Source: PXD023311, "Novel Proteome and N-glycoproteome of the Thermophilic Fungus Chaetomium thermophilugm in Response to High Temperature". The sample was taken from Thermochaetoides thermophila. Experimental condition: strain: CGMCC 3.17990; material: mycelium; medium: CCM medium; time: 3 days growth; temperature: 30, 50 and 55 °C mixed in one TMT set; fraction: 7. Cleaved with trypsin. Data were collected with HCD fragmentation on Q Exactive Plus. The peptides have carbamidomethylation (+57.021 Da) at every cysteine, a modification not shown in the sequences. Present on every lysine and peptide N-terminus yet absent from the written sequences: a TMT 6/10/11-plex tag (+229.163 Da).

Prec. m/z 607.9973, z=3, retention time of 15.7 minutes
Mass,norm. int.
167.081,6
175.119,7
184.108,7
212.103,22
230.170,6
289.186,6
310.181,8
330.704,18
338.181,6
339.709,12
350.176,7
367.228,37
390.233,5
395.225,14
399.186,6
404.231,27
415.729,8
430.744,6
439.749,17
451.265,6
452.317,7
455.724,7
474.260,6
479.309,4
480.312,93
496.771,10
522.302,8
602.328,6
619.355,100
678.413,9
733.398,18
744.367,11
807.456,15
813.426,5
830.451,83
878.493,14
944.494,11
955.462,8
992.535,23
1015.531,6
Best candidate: HLPTEANPNPALYR - 99%
Calculated mass: 1820.9736 Da
Explained intensity: 91%
Bonds covered: 13 of 13
Taxon: Chaetomium thermophilum
Measured neutral mass: 1820.970 Da
Order taken from the database: none
Assigned peaks: 175.119 y(1) | 338.181 y(2) | 451.265 y(3) | 522.302 y(4) | 619.355 y(5) | 310.181 y(5)++ | 733.398 y(6) | 830.451 y(7) | 415.729 y(7)++ | 944.494 y(8) | 1015.531 y(9) | 367.228 b(1) | 480.312 b(2) | 289.186 b(3)++ | 678.413 b(4) | 339.709 b(4)++ | 807.456 b(5) | 404.231 b(5)++ | 878.493 b(6) | 439.749 b(6)++ | 992.535 b(7) | 496.771 b(7)++ | 813.426 y(7)-NH3 | 330.704 b(4)-H2O++ | 395.225 b(5)-H2O++ | 430.744 b(6)-H2O++ | 452.317 a(2) | 184.108 int NP-CO | 212.103 int NP | 399.186 int PTEA | 230.170 whole tag